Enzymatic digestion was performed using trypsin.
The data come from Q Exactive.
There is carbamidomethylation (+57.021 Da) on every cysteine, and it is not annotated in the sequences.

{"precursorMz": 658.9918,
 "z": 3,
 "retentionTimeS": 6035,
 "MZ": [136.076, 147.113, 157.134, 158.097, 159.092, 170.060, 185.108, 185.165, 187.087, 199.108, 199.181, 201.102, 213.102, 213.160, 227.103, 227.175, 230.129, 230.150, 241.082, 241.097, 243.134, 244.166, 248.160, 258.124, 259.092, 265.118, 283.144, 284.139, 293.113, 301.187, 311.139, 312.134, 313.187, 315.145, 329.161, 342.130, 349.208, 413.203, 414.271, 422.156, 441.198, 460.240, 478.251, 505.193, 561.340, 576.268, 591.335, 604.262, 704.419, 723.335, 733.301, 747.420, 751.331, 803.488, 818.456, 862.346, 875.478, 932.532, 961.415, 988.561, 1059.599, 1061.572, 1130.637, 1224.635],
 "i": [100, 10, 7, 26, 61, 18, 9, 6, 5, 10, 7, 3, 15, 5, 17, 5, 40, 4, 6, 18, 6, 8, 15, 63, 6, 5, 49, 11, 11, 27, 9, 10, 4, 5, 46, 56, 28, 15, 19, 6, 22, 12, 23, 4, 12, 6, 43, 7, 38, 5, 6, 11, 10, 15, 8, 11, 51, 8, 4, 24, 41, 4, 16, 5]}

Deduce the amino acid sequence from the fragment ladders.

Neutral precursor mass: 1973.954 Da, from m/z 658.9918 at charge 3+.

The y ions, taken from the C-terminus, build up from water plus a proton (19.018):
y1 147.113: +128.095 = K
y2 248.160: +101.047 = T
y3 349.208: +101.048 = T
y4 478.251: +129.043 = E
y5 591.335: +113.084 = L/I
y6 704.419: +113.084 = L/I
y7 803.488: +99.069 = V
y8 932.532: +129.044 = E
y9 1061.572: +129.040 = E
y10 1224.635: +163.063 = Y
End of the y ladder to MH+: 750.33 = a gap, left open

b series | from N-terminus | start H+ (1.007):
b2 311.139: +310.132 = maybe F + Y; order not shown
b ion 751.331: +440.192 = a gap, left open

These steps get as far as {310.132}{440.192}YEEVLLETTK, leaving the gaps open. L is written for L/I.

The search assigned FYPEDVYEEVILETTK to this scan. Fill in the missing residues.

The gap of 310.132 is FY, calculated 310.132.
The gap of 440.192 is PEDV, calculated 440.191.
Peptide mass: 1973.951 Da (calculated).

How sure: confident, 99%
Matched peaks:
m/z 147.113: y1
m/z 248.160: y2
m/z 349.208: y3
m/z 478.251: y4
m/z 591.335: y5
m/z 704.419: y6
m/z 803.488: y7
m/z 932.532: y8
m/z 1061.572: y9
m/z 1224.635: y10
m/z 311.139: b2
m/z 751.331: b6
m/z 230.150: y2-18
m/z 460.240: y4-18
m/z 283.144: a2
m/z 723.335: a6
m/z 342.130: internal PED
m/z 422.156: internal YEE
m/z 441.198: internal PEDV
m/z 505.193: internal YPED
m/z 604.262: internal PEDVY
m/z 733.301: internal PEDVYE
m/z 136.076: imm Y
Another precursor seems to contribute: WAALGAWFLGPK, charge 2, m/z 658.86; its peaks: y2 244.166, b2 258.124, y3 301.187, b3 329.161, y4 414.271, y5 561.340, y6 747.420, y7 818.456, y8 875.478, y9 988.561, y10 1059.599, y11 1130.637